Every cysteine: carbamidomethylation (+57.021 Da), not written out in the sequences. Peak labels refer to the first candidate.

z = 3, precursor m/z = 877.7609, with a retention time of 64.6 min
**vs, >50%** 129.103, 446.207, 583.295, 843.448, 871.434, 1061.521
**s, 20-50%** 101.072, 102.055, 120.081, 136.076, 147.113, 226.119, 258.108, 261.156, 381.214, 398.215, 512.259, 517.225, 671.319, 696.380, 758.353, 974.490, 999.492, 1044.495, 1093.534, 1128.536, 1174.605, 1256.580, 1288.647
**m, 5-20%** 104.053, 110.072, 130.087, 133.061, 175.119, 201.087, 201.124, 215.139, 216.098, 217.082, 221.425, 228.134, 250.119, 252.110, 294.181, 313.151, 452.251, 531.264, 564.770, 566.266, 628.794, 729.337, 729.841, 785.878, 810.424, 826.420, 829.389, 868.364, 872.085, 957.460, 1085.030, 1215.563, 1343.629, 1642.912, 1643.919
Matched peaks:
mz,ion
147.11,y1
261.16,y2
398.22,y3
512.26,y4
583.30,y5
696.38,y6
843.45,y7
974.49,y8
1061.52,y9
531.26,y9(2+)
1174.61,y10
1288.65,y11
1093.53,y19(2+)
446.21,b4
671.32,b6
758.35,b7
871.43,b8
999.49,b9
1128.54,b10
564.77,b10(2+)
1215.56,b11
1343.63,b12
729.34,b13(2+)
785.88,b14(2+)
829.39,b15(2+)
129.10,y1-H2O
130.09,y1-NH3
566.27,y5-NH3
826.42,y7-NH3
957.46,y8-NH3
1044.50,y9-NH3
1085.03,y19-NH3(2+)
872.09,parent-NH3(3+)
201.12,internal-SI
216.10,internal-QS
217.08,internal-ES
226.12,internal-PQ
228.13,internal-NL
252.11,internal-NH
258.11,internal-QE
313.15,internal-PQS
101.07,imm Q
102.06,imm E
104.05,imm M
110.07,imm H
120.08,imm F
729.84,b13(2+) iso1
Interpretation: KMADPQSIQESQNLSMFLANHNK (prob. 99%)
Modified residues: none; Chemical formula: C111H179N33O37S2; Mass error: +1.0 ppm; Bond coverage: 18 of 22; Measured neutral mass: 2630.261 Da; Order not shown by the fragments: K1-D4, P5-Q6

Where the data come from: Taxon: Homo sapiens. Recorded for this sample: material: bladder tissue; method: LC-MS/MS, Q Exactive HF. Digestion enzyme: trypsin. The technique used to fragment the peptides was HCD.